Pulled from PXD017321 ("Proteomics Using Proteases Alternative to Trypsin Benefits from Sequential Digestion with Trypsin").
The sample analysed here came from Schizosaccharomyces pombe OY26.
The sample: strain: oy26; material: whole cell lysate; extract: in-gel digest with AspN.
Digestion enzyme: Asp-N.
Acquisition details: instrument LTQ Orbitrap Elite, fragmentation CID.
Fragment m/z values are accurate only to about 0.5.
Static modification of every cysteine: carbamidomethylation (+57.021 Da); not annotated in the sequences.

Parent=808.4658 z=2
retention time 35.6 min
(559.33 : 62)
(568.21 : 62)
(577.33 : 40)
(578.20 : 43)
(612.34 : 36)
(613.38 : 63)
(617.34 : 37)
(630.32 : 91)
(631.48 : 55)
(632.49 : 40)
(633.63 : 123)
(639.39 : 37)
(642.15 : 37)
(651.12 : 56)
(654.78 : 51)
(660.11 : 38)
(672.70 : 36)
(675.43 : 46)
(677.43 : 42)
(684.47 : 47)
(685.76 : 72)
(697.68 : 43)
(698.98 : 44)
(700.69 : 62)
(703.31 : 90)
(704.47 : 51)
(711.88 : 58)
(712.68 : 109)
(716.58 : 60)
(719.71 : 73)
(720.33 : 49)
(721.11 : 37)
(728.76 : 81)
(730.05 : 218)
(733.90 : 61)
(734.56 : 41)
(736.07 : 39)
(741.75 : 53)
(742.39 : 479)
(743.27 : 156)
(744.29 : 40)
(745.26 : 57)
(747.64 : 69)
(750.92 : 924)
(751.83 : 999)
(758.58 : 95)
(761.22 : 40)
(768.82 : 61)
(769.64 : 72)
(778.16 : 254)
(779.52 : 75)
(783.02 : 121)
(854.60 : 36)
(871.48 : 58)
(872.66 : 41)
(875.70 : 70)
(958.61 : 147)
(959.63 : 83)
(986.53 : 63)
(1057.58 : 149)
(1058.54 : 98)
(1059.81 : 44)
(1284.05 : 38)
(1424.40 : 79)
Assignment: DTVSRVSLKQGAKAR 99%
Chemical formula: C67H122N24O22 | Theoretical neutral mass: 1614.9166 Da | Mass error: +0.3 ppm | Cleavages seen: 6 of 14 | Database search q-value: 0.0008 | Neutral mass: 1614.917 Da | Specificity: one end was not made by the enzyme | Stretches of unproven order: T2-R5, Q10-R15
Annotation: b5 559.33, y6-H2O 612.34, y6 630.32, y14-H2O^2 742.39, b7 745.26, y14^2 750.92, y7 758.58, y8 871.48, y8 M+1 872.66, y9 958.61, y9 M+1 959.63, b9 986.53, y10 1057.58, y10 M+1 1058.54